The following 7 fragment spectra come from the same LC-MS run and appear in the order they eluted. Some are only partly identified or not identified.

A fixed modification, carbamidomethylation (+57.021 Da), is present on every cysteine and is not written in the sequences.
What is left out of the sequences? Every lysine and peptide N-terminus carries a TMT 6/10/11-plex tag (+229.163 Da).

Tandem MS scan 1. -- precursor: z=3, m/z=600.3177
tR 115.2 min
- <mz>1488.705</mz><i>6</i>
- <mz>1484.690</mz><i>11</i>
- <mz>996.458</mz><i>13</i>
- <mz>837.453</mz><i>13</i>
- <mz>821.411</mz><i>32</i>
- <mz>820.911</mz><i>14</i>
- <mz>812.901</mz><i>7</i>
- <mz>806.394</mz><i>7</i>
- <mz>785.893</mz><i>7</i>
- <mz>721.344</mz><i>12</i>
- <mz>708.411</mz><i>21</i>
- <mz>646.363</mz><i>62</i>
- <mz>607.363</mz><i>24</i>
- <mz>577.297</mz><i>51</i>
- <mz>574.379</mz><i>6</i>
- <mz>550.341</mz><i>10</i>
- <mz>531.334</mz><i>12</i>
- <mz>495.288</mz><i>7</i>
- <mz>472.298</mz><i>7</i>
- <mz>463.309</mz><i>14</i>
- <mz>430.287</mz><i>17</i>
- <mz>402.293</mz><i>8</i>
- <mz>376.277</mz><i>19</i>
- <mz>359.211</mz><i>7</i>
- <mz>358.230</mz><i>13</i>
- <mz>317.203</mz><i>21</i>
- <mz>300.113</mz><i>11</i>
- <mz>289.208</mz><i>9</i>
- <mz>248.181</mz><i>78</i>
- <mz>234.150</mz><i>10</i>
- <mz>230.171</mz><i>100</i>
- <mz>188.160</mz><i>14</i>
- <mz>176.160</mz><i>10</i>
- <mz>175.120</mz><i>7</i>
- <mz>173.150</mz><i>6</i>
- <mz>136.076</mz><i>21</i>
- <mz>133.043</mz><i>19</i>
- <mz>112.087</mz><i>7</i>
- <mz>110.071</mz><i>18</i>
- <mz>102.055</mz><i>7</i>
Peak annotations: 376.277 = y1; 463.309 = y2; 550.341 = y3; 607.363 = y4; 708.411 = y5; 837.453 = y6; 577.297 = y8^2; 317.203 = b1; 430.287 = b2; 531.334 = b3; 646.363 = b4; 806.394 = b5; 289.208 = a1; 402.293 = a2; 102.055 = imm(E); 112.087 = imm(R-NH3); 133.043 = imm(C(cam)); 230.171 = cleaved tag
Proposed sequence: SITDCRETGSSK
ID confidence: very high, 99%

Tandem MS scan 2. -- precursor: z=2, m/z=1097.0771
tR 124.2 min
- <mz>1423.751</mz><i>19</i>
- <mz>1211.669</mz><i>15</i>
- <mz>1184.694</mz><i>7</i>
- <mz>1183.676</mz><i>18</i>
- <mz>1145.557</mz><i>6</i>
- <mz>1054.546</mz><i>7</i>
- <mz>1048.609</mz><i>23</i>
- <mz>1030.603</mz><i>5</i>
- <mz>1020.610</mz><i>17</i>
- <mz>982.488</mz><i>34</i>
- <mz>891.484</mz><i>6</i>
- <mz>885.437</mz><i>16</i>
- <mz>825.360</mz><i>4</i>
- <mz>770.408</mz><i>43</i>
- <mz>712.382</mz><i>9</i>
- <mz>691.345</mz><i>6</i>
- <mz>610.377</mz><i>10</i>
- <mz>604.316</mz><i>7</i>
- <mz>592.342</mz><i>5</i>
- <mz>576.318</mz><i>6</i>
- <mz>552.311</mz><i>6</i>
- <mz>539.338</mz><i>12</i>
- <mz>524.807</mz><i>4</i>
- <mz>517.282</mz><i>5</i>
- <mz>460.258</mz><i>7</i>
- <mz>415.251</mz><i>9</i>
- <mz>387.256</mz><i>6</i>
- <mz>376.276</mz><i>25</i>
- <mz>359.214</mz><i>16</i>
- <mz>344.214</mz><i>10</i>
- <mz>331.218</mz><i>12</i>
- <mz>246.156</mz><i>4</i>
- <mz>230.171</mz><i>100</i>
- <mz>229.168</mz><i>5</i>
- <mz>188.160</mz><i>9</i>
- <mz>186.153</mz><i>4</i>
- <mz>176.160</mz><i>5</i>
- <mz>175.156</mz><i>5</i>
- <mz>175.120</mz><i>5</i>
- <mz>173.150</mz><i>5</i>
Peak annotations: 376.276 = y1; 539.338 = y2; 610.377 = y3; 770.408 = y4; 885.437 = y5; 982.488 = y6; 1145.557 = y7; 359.214 = b1; 460.258 = b2; 517.282 = b3; 604.316 = b4; 691.345 = b5; 1048.609 = b6; 524.807 = b6^2; 1211.669 = b7; 1423.751 = b9; 712.382 = b9^2; 1030.603 = b6-H2O; 331.218 = a1; 576.318 = a4; 1020.610 = a6; 1183.676 = a7; 230.171 = cleaved tag
Proposed sequence: ETGSSKYPN(+0.98)CAYK
ID confidence: very high, 99%

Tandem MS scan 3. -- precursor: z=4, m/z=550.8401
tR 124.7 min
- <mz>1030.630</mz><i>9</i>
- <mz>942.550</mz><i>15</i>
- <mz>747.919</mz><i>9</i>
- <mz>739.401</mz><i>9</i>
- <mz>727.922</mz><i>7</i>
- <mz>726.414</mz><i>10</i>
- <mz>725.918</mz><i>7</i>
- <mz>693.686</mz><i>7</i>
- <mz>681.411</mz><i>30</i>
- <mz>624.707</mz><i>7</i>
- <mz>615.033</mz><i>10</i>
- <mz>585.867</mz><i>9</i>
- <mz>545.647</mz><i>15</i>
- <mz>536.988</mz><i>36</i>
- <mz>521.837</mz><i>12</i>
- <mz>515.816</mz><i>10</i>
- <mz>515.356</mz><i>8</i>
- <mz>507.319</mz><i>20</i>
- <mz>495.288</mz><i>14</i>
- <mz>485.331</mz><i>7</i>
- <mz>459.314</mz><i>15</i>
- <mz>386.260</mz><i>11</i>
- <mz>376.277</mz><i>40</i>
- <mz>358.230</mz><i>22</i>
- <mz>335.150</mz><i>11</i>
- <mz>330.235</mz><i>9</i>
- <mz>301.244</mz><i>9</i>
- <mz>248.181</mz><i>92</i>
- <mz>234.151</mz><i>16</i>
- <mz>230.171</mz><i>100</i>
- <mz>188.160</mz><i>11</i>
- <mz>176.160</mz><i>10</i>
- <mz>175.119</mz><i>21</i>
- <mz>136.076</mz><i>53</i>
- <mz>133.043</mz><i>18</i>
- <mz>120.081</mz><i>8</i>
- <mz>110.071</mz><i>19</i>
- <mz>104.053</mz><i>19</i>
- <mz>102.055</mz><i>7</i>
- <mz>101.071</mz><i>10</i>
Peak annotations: 376.277 = y1; 1030.630 = y7; 515.816 = y7^2; 624.707 = y13^3; 386.260 = b2; 485.331 = b3; 521.837 = b6^2; 585.867 = b7^2; 515.356 = y2-NH3; 301.244 = a1; 101.071 = imm(Q); 102.055 = imm(E); 230.171 = cleaved tag
Proposed sequence: VGVEAKQP(+15.99)NSAIRK
ID confidence: very low, 35%

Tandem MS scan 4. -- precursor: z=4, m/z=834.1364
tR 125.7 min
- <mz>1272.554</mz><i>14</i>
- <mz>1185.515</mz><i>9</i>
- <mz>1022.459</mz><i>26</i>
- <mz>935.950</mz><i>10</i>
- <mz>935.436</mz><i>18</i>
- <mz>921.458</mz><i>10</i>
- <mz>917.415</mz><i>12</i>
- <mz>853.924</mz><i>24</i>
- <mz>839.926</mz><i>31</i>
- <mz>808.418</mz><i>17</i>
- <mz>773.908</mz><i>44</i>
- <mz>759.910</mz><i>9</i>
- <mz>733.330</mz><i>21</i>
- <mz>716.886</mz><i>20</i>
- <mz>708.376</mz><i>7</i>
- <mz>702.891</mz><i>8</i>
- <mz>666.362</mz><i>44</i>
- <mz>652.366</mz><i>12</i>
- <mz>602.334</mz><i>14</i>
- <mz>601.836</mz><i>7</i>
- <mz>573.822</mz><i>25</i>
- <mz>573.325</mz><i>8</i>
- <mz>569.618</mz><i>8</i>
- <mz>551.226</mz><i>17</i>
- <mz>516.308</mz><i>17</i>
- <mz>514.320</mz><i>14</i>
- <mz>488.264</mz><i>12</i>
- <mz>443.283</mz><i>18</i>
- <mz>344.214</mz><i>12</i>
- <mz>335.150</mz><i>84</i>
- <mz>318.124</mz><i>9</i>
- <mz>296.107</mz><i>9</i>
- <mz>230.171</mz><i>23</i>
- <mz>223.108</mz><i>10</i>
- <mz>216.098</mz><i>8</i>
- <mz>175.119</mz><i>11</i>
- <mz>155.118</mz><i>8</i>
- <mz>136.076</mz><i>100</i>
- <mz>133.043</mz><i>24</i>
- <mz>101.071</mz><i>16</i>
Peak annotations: 175.119 = y1; 335.150 = y2; 551.226 = y4; 344.214 = b1; 443.283 = b2; 514.320 = b3; 516.308 = b5^2; 573.822 = b6^2; 602.334 = b7^2; 666.362 = b8^2; 716.886 = b9^2; 773.908 = b10^2; 853.924 = b11^2; 318.124 = y2-NH3; 733.330 = y6-H2O; 1022.459 = y9-CH4SO; 1272.554 = y11-CH4SO; 708.376 = b9-NH3^2; 216.098 = internal TN; 101.071 = imm(Q); 133.043 = imm(C(cam)); 136.076 = imm(Y); 230.171 = cleaved tag
Proposed sequence: NVACKN(+0.98)GQTNCYQSYSTM(+15.99)SITDCR
ID confidence: high, 95%

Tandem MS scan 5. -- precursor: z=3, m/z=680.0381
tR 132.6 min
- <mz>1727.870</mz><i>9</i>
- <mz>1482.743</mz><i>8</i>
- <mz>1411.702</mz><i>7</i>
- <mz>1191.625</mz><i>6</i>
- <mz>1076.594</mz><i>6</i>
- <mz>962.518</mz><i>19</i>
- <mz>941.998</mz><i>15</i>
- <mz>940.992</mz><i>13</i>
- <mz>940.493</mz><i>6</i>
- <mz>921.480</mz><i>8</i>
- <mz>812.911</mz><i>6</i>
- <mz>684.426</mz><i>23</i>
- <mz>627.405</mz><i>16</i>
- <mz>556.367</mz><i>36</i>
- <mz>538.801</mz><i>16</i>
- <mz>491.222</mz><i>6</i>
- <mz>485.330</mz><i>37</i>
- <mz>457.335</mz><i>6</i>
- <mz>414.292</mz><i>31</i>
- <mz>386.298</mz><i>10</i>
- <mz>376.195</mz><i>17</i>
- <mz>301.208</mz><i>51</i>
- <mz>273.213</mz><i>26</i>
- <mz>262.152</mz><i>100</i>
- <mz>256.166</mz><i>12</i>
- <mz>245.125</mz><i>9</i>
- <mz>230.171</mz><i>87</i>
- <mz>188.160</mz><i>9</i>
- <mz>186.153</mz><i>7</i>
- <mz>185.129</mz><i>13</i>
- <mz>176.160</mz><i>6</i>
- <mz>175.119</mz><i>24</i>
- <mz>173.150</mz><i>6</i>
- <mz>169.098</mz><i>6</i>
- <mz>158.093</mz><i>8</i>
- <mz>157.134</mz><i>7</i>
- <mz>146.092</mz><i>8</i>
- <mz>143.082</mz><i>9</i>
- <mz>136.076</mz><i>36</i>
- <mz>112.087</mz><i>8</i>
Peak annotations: 175.119 = y1; 262.152 = y2; 376.195 = y3; 491.222 = y4; 1076.594 = y7; 538.801 = y7^2; 1191.625 = y8; 1411.702 = y10; 1482.743 = y11; 812.911 = y13^2; 301.208 = b1; 414.292 = b2; 485.330 = b3; 556.367 = b4; 627.405 = b5; 684.426 = b6; 962.518 = b8; 158.093 = y1-NH3; 245.125 = y2-NH3; 273.213 = a1; 386.298 = a2; 457.335 = a3; 143.082 = internal AA; 157.134 = internal LA-CO; 185.129 = internal LA; 256.166 = internal LAA; 112.087 = imm(R-NH3); 136.076 = imm(Y); 230.171 = cleaved tag
Proposed sequence: ALAAAGYDVEKN(+0.98)NSR
ID confidence: moderate, 75%
Close rivals: ALAAAGYDVEKNN(+0.98)SR, very low, 25%

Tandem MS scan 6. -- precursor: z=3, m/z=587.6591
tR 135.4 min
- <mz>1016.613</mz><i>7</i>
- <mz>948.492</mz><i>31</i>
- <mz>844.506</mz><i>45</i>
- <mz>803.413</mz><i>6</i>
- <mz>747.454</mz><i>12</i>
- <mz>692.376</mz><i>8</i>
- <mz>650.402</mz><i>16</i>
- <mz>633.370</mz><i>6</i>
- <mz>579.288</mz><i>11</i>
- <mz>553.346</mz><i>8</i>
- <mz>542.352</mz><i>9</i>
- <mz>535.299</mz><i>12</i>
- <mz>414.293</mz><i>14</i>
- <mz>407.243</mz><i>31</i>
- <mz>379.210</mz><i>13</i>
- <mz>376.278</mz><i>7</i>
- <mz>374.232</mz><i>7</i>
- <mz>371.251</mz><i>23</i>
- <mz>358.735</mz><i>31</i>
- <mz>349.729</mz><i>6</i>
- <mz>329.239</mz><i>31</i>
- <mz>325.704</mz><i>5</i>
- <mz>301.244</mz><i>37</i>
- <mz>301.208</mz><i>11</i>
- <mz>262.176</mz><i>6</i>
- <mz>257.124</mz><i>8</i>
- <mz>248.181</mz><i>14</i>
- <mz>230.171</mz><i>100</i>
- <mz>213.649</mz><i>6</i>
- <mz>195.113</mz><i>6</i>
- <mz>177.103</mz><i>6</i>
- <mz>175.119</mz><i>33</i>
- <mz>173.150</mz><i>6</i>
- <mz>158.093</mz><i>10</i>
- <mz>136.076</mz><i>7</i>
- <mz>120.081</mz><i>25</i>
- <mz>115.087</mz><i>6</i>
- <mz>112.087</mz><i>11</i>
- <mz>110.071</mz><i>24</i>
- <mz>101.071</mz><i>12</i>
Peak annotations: 175.119 = y1; 379.210 = y3; 579.288 = y5; 692.376 = y6; 948.492 = y9; 301.208 = b1; 414.293 = b2; 542.352 = b3; 349.729 = b4^2; 407.243 = b5^2; 535.299 = b8^2; 158.093 = y1-NH3; 803.413 = y7-NH3; 257.124 = internal GAQ; 101.071 = imm(Q); 112.087 = imm(R-NH3); 120.081 = imm(F); 230.171 = cleaved tag
Proposed sequence: ALQRN(+0.98)GAQIAEGFR
ID confidence: very high, 99%

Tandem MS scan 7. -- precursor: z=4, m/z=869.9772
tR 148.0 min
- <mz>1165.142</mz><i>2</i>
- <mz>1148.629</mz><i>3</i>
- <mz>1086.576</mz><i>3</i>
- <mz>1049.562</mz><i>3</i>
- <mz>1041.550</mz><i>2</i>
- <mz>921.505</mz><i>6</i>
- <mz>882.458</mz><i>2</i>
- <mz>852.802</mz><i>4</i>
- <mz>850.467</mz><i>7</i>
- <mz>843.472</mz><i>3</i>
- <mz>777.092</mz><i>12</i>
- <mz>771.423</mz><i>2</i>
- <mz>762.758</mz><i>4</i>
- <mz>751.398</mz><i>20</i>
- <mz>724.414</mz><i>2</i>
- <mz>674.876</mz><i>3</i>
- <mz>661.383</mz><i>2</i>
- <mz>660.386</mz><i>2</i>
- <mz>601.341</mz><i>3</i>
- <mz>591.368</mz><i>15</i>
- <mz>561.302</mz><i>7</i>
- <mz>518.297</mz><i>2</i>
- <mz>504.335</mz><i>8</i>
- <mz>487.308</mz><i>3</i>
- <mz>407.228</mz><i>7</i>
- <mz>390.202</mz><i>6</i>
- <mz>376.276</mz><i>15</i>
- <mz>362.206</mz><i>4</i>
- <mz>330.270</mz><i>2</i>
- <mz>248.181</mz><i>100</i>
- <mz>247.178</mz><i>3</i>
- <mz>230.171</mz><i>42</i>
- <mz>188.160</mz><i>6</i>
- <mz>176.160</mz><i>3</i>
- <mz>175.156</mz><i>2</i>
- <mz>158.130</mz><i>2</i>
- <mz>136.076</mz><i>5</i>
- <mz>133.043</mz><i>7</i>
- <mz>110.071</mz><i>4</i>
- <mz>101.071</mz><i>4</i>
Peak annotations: 376.276 = y1; 504.335 = y2; 591.368 = y3; 751.398 = y4; 850.467 = y5; 921.505 = y6; 1049.562 = y7; 1148.629 = y8; 487.308 = y2-NH3; 101.071 = imm(Q); 110.071 = imm(H); 133.043 = imm(C(cam)); 230.171 = cleaved tag
Proposed sequence: DRCKPVNTFVHESLADVQAVCSQK picked at isotope +1
ID confidence: high, 85%
Close rivals: DRCKPVN(+0.98)TFVHESLADVQAVCSQK, very low, 5%

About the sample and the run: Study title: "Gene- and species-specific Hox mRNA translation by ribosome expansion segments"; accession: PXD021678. Origin (species): Mus musculus. The study asks how a stem-loop in the 5' UTR of mouse Hoxa9 mRNA recruits ribosomes through rRNA expansion segment ES9S. RNA-protein complexes were pulled down with 4xS1m-aptamer fusion RNAs (Hoxa9 elements P3 and P4 in C3H/10T1/2 cell lysate; Hoxa9 IRES180 and an unrelated viral IRES in E11.5 embryo lysate) against an aptamer-only control, and quantified by TMT 6plex. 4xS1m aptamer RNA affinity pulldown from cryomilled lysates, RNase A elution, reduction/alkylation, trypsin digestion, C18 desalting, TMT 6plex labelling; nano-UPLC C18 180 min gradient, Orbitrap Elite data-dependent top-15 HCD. Sample conditions: strain: C3H/10T1/2; material: cell lysate; extract: 4xS1m aptamer RNA pulldown, RNase A eluate. The proteins underwent trypsin digestion. Data were collected with HCD fragmentation on LTQ Orbitrap Elite.